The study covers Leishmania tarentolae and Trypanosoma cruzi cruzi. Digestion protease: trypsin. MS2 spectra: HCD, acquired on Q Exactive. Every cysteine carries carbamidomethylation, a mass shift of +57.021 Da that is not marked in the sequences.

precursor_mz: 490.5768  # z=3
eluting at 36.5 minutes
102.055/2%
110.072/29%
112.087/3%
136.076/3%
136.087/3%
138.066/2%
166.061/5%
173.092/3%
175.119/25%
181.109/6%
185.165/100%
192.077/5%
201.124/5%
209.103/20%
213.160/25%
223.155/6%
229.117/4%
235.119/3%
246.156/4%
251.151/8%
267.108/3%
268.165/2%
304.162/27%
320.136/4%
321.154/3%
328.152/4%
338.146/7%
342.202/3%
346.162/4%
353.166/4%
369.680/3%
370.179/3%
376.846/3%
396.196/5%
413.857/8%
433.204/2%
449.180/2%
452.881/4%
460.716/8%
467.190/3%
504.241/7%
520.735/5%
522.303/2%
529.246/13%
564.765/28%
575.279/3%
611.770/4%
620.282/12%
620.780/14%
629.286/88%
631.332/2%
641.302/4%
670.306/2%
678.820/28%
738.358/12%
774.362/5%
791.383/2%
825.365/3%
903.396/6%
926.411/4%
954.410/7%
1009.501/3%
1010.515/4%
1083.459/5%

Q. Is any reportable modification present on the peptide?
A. None.

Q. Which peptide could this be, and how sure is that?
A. LVEAHEAMREER (prob. 99%)

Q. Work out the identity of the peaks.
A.
- y1, 175.119
- y2, 304.162
- y3, 433.204
- y6, 791.383
- y6^2, 396.196
- y7^2, 460.716
- y8^2, 529.246
- y9^2, 564.765
- y9^3, 376.846
- y10^2, 629.286
- y11^2, 678.820
- y11^3, 452.881
- b2, 213.160
- b3, 342.202
- y6-NH3, 774.362
- y7-NH3, 903.396
- y8-NH3^2, 520.735
- y10-H2O^2, 620.282
- y11-NH3^2, 670.306
- a2, 185.165
- internal VE-CO, 201.124
- internal VE, 229.117
- internal HE, 267.108
- internal EAH-H2O, 320.136
- internal EAH, 338.146
- internal EAHE, 467.190
- Imm-E, 102.055
- Imm-H, 110.072
- Imm-R-NH3, 112.087
- y10-H2O^2 iso1, 620.780
Probably co-isolated: AHHLTAVPHEEAR/3 at m/z 489.92, with b2 209.103, y2 246.156, b3 346.162, y4 504.241, b6 631.332, y5 641.302, y6 738.358, y9 1009.501